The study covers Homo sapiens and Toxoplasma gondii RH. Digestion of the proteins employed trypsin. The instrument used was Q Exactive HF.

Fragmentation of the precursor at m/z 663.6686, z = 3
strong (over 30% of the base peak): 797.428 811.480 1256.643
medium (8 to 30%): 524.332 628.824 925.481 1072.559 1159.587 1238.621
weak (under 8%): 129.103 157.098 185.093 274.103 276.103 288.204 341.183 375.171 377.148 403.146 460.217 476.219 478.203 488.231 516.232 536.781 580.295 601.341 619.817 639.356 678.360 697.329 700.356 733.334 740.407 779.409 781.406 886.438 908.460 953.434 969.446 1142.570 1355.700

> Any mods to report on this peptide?
Affirmative: oxidation on M5.

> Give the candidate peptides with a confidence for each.
GVTTM[Oxidation]QVPSFQGTDHVIR, 99%

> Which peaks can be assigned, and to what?
* 288.204 = y2 +IR
* 524.332 = y4 +HV
* 639.356 = y5 +D
* 740.407 = y6 +T
* 797.428 = y7 +G
* 925.481 = y8 +Q
* 1072.559 = y9 +F
* 536.781 = y9++
* 1159.587 = y10 +S
* 580.295 = y10++
* 1256.643 = y11 +P
* 628.824 = y11++
* 1355.700 = y12 +V
* 678.360 = y12++
* 157.098 = b2 +GV
* 908.460 = y8-NH3
* 1142.570 = y10-NH3
* 1238.621 = y11-H2O
* 619.817 = y11-H2O++
* 341.183 = b4-H2O
* 129.103 = a2
* 185.093 = int. PS
* 274.103 = int. GTD
* 276.103 = int. M[Oxidation]Q
* 375.171 = int. M[Oxidation]QV
* 377.148 = int. TM[Oxidation]Q
* 460.217 = int. PSFQ
* 476.219 = int. TM[Oxidation]QV

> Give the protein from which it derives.
Pyruvate kinase (BN1205_077720, A0A0F7UWM4, Toxoplasma gondii), residues 473 to 490.

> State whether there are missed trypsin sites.
Count: 0.